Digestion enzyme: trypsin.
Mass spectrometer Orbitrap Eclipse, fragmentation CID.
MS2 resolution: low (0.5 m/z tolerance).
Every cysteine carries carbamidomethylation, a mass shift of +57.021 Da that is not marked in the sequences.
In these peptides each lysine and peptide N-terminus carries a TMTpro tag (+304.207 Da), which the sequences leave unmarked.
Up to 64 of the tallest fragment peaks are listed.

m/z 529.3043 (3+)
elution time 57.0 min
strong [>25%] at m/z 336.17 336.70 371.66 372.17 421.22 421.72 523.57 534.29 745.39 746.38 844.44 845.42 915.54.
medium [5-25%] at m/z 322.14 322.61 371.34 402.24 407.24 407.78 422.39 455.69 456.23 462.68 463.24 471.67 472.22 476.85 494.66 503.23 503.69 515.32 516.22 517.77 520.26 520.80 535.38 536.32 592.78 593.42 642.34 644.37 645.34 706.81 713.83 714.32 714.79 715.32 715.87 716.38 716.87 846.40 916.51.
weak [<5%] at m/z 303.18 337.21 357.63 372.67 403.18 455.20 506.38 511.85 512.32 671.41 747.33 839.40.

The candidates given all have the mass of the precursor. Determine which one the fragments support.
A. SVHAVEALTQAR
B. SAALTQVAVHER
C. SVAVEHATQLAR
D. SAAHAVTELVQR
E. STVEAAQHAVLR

Option D. The counts of b and y ions that match are 1 for A, 4 for B, 3 for C, 20 for D and 2 for E.

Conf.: confident, 99%
Peak labels:
m/z 303.18: y2
m/z 402.24: y3
m/z 515.32: y4
m/z 644.37: y5
m/z 745.39: y6
m/z 844.44: y7
m/z 915.54: y8
m/z 463.24: b2
m/z 534.29: b3
m/z 671.41: b4
m/z 336.17: b4^2+
m/z 371.66: b5^2+
m/z 421.22: b6^2+
m/z 472.22: b7^2+
m/z 592.78: b9^2+
m/z 642.34: b10^2+
m/z 517.77: y9-18^2+
m/z 506.38: a3
m/z 523.57: precursor-18^3+
m/z 535.38: b3 13C